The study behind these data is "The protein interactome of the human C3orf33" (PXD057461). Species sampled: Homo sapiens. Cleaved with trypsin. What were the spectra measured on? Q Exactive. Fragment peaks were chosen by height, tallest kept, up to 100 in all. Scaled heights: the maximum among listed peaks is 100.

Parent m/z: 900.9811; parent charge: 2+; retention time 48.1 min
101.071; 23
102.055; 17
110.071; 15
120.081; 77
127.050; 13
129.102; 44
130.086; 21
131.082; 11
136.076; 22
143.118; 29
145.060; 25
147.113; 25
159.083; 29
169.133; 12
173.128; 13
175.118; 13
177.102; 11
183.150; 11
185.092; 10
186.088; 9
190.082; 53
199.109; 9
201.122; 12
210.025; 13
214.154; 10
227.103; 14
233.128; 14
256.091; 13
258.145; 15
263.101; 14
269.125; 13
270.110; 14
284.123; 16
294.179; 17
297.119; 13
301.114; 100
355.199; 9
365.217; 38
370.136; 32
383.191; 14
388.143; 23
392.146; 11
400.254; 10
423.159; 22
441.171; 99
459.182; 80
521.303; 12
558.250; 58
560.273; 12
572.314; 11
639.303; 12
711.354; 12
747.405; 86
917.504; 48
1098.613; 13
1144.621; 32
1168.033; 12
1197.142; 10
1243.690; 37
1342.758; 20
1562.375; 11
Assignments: 147.113 y(1) +K | 294.179 y(2) +F | 365.217 y(3) +A | 521.303 y(5) +GV | 747.405 y(7) +PE | 917.504 y(9) +GL | 1144.621 y(11) +VQ | 1243.690 y(12) +V | 1342.758 y(13) +V | 301.114 b(2) +(+57.02)-DQ | 388.143 b(3) +S | 459.182 b(4) +A | 558.250 b(5) +V | 129.102 y(1)-H2O | 130.086 y(1)-NH3 | 370.136 b(3)-H2O | 441.171 b(4)-H2O | 639.303 b(6)-H2O | 145.060 a(1) | 186.088 int. QG | 199.109 int. PE-CO | 227.103 int. PE | 258.145 int. SAV | 284.123 int. PEG | 383.191 int. PEGV | 101.071 Imm-Q | 102.055 Imm-E | 120.081 Imm-F
Proposed sequence: (+57.02)-DQSAVVVQGLPEGVAFK
Probability correct: 0.65
Also possible: D(+57.02)QSAVVVQGLPEGVAFK (confidence 0.05)